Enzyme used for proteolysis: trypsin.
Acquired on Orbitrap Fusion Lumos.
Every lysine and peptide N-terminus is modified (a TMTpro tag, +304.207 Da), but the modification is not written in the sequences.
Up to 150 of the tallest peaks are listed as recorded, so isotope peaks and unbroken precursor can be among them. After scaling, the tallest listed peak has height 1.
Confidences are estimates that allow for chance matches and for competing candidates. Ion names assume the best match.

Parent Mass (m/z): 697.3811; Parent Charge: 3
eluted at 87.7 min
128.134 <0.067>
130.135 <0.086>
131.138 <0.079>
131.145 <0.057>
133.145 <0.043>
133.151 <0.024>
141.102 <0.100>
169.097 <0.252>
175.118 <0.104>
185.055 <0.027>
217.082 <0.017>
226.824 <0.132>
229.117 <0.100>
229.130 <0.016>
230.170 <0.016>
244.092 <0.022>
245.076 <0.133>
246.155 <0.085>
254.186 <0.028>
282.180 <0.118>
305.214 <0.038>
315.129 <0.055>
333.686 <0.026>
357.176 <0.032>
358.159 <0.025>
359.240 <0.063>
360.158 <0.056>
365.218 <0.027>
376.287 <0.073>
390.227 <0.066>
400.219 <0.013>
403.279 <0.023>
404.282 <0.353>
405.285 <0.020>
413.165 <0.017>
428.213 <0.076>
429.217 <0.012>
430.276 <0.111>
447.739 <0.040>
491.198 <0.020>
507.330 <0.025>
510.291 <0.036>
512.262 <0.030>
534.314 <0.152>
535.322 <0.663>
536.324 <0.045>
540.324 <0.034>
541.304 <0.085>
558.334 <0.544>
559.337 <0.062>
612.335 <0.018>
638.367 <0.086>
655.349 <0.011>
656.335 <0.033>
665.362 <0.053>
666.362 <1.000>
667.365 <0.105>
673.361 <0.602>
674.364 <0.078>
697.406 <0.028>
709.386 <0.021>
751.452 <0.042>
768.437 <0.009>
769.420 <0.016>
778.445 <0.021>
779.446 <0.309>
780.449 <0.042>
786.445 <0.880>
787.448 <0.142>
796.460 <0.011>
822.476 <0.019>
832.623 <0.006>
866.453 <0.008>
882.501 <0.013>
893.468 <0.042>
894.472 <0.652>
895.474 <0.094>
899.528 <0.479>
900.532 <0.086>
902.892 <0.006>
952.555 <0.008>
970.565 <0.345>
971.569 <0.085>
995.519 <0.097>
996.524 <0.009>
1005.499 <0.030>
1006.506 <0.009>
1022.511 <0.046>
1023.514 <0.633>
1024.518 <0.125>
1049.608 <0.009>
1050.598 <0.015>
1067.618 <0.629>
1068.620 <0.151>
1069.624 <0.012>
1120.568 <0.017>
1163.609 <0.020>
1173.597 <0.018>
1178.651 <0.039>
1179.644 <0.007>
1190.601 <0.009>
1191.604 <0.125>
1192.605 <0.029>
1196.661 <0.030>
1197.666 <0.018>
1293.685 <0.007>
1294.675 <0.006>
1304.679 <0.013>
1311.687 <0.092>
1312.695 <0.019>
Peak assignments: 175.12 y1; 246.16 y2; 359.24 y3; 430.28 y4; 558.33 y5; 673.36 y6; 786.45 y7; 899.53 y8; 970.57 y9; 1067.62 y10; 534.31 y10++; 1196.66 y11; 1311.69 y12; 404.28 b1; 535.32 b2; 666.36 b3; 779.45 b4; 894.47 b5; 1023.51 b6; 1120.57 b7; 1191.60 b8; 1304.68 b9; 229.13 y2-NH3; 541.30 y5-NH3; 655.35 y6-H2O; 656.34 y6-NH3; 768.44 y7-H2O; 769.42 y7-NH3; 882.50 y8-NH3; 952.56 y9-H2O; 1049.61 y10-H2O; 1050.60 y10-NH3; 1178.65 y11-H2O; 1293.69 y12-H2O; 1005.50 b6-H2O; 1173.60 b8-H2O; 376.29 a1; 507.33 a2; 638.37 a3; 751.45 a4; 995.52 a6; 1163.61 a8; 141.10 int. PA-CO; 169.10 int. PA; 217.08 int. DE-CO; 229.12 int. ID; 244.09 int. DQ; 245.08 int. DE; 282.18 int. PAI; 315.13 int. DQA; 357.18 int. LDQ; 358.16 int. IDE; 360.16 int. MID; 413.17 int. DEPA; 428.21 int. LDQA; 491.20 int. MMID; 510.29 int. PAILD; 305.21 tag ion; 128.13 reporter; 130.14 reporter; 131.14 reporter; 131.15 reporter; 133.15 reporter; 133.15 reporter; 405.29 b1 13C; 429.22 int. LDQA 13C; 536.32 b2 13C; 559.34 y5 13C; 667.37 b3 13C; 674.36 y6 13C; 780.45 b4 13C; 787.45 y7 13C; 895.47 b5 13C; 900.53 y8 13C; 971.57 y9 13C; 996.52 a6 13C; 1006.51 b6-H2O 13C; 1024.52 b6 13C; 1068.62 y10 13C; 1069.62 y10 13C2; 1179.64 y11-H2O 13C; 1192.61 b8 13C; 1197.67 y11 13C; 1312.70 y12 13C
Peptide: VMMIDEPAILDQAIAR
Assignment confidence: 99%
Modifications: only the fixed ones
Chemical formula: C85[13C]7H157N21[15N]2O27S2
Precursor mass error: -1.0 ppm
Backbone bonds with an ion: 15 of 15
Precursor neutral mass: 2089.121 Da